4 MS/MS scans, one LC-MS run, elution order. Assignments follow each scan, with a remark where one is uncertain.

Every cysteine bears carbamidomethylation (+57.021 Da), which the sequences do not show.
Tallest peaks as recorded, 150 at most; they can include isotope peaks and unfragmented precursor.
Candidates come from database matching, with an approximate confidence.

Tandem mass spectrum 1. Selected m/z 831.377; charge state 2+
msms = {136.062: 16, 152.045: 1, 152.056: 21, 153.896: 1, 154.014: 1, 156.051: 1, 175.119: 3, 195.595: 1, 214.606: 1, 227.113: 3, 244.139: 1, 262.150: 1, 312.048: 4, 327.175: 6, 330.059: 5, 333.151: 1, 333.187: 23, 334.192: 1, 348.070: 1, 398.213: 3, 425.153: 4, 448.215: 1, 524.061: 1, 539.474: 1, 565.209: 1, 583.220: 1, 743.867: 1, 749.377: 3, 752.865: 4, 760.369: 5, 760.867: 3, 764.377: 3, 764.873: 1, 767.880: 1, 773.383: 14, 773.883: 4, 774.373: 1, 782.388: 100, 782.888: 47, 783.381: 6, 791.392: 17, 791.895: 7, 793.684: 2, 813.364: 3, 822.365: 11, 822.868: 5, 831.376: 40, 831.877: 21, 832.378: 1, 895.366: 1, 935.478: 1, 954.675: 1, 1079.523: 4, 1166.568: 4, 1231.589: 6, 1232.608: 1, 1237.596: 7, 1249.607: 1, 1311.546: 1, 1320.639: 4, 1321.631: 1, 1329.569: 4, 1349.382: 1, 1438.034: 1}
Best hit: SRT[Phospho]ASGSSVTSLDGTR
Chance of being right: 0.90
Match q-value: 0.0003
Species: Homo sapiens
Observed mass: 1660.739 Da
Fragment assignments: y1 175.12, b2-NH3 227.11, b2 244.14, b3-H3PO4 327.18, y3 333.19, y3 iso1 334.19, b4-H3PO4 398.21, b3 425.15, y4 448.22, b5-H2O 565.21, b5 583.22, y7 749.38, p-H3PO4^2 782.39, p-H3PO4^2 iso1 782.89, p-H2O^2 822.37, p-H2O^2 iso1 822.87, p^2 831.38, p^2 iso1 831.88, p^2 iso2 832.38, b9-H2O 895.37, y9 935.48, y11 1079.52, y12 1166.57, b13-H3PO4 1231.59, y13 1237.60, b13-H2O 1311.55, y14-H3PO4 1320.64, y14-H3PO4 iso1 1321.63, b13 1329.57

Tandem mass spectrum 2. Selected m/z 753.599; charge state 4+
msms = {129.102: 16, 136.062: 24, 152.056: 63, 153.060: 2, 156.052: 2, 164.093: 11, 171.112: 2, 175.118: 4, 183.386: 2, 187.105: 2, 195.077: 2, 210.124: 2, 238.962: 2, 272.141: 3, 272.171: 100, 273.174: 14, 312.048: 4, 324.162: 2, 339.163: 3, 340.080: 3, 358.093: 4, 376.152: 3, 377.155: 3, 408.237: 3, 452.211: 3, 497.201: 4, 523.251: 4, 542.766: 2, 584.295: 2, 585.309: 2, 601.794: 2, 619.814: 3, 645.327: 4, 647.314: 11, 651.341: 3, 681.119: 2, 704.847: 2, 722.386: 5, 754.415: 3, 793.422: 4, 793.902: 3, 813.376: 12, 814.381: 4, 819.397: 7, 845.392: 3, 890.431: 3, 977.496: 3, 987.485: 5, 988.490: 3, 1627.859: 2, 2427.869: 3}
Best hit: AAKPGPAEAPSPTASPSGDAS[Phospho]PPATAPYDPR
Chance of being right: 0.50
Not ruled out: AAKPGPAEAPSPTAS[Phospho]PSGDASPPATAPYDPR (confidence 0.30)
Too few site-determining ions to place the modification firmly.
Observed mass: 3010.367 Da
Fragment assignments, taking the likeliest candidate: y1 175.12, y2 272.17, y2 iso1 273.17, y5^2 324.16, internal PYD 376.15, internal PGPAE 452.21, internal PGPAEA 523.25, y10^2 542.77, y5 647.31, b8 722.39, b9 793.42, y7 819.40, b19^2 845.39, y8 890.43, b11 977.50, y9 987.49, y9 iso1 988.49

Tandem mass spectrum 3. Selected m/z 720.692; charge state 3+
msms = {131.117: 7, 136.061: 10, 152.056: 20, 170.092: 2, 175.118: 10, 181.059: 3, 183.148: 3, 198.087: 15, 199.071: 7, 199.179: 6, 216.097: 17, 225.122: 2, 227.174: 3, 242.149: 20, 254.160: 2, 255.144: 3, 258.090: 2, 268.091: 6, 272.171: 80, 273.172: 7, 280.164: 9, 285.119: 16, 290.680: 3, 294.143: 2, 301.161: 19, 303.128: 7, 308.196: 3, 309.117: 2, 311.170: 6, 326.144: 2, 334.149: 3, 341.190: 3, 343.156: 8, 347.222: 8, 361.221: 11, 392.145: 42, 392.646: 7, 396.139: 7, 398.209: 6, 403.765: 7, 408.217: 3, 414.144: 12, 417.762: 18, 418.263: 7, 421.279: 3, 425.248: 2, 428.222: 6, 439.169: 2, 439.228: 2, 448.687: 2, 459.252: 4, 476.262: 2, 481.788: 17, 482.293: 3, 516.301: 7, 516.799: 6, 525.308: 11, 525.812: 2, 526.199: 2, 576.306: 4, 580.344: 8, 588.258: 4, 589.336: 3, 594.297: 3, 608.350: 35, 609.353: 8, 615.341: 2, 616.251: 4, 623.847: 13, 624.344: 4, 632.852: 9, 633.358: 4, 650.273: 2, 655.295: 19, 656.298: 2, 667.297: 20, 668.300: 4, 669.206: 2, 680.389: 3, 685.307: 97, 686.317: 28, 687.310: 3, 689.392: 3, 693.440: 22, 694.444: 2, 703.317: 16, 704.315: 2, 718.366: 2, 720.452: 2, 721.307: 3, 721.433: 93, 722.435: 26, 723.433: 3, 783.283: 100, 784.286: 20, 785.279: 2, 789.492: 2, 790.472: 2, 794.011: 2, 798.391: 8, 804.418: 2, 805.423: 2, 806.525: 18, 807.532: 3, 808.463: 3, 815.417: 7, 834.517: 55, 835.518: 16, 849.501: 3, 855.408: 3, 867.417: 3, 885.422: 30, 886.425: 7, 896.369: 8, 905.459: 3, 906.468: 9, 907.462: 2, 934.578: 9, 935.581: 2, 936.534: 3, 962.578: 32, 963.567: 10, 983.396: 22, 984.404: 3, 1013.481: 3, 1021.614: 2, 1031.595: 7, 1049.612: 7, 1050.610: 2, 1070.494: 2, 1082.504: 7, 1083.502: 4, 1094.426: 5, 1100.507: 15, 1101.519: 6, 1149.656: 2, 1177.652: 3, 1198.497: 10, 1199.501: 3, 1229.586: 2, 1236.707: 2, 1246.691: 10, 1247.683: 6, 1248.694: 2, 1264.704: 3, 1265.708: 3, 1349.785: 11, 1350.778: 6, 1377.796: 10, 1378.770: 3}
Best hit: GSRPPLILQSQSLPCSS[Phospho]PR
Chance of being right: 0.95
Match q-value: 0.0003
Species: Homo sapiens
Observed mass: 2159.054 Da
Fragment assignments: y1 175.12, internal QS-H2O 198.09, internal LI-CO 199.18, internal QS 216.10, internal LI 227.17, internal LQ 242.15, y2-H2O 254.16, y2-NH3 255.14, internal PC 258.09, y2 272.17, y2 iso1 273.17, internal SQS-H2O 285.12, b3 301.16, internal SQS 303.13, internal PPL 308.20, y3-H3PO4 341.19, y6-H3PO4^2 343.16, b7^2 361.22, y6^2 392.15, y6^2 iso1 392.65, b4 398.21, b8^2 417.76, b8^2 iso1 418.26, internal PPLI 421.28, y4-H3PO4 428.22, y3 439.17, y7^2 448.69, b9^2 481.79, b9^2 iso1 482.29, b10-H2O^2 516.30, b10-H2O^2 iso1 516.80, b10^2 525.31, b10^2 iso1 525.81, y4 526.20, y5-H3PO4 588.26, b11^2 589.34, b6 608.35, b6 iso1 609.35, b12-H2O^2 623.85, b12-H2O^2 iso1 624.34, b12^2 632.85, b12^2 iso1 633.36, y5-NH3 669.21, b13-H2O^2 680.39, y6-H3PO4 685.31, b13^2 689.39, y6 783.28, y6 iso1 784.29, y7-H3PO4 798.39, a8 806.53, a8 iso1 807.53, b8 834.52, b8 iso1 835.52, y8-H3PO4 885.42, y8-H3PO4 iso1 886.43, y7 896.37, a9 934.58, a9 iso1 935.58, b9 962.58, y8 983.40, y8 iso1 984.40, y9-H3PO4 1013.48, a10 1021.61, b10-H2O 1031.60, b10 1049.61, b10 iso1 1050.61, y9-NH3 1094.43, y10-H3PO4 1100.51, y10-H3PO4 iso1 1101.52, b11 1177.65, y10 1198.50, y10 iso1 1199.50, a12 1236.71, b12-H2O 1246.69, b12 1264.70, b12 iso1 1265.71, a13 1349.79, a13 iso1 1350.78, b13 1377.80

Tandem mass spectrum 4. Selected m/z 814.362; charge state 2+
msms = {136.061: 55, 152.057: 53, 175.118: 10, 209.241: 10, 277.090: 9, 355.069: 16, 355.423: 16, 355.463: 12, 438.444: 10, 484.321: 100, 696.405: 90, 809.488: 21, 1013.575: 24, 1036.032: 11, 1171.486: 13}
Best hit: TGS[Phospho]CEGFLPDPVLR
Chance of being right: 0.60
Not ruled out: T[Phospho]GSCEGFLPDPVLR (confidence 0.30)
Too few site-determining ions to place the modification firmly.
Species: Homo sapiens
Observed mass: 1626.709 Da
Fragment assignments, taking the likeliest candidate: y1 175.12, y4 484.32, y6 696.41, y7 809.49, y9 1013.58

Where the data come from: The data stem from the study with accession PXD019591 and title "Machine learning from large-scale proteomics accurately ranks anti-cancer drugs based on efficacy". organism=Homo sapiens. Conditions of this sample: material: cancer cell line. Digestion of the proteins employed trypsin. Mass spectrometer Q Exactive Plus, fragmentation HCD.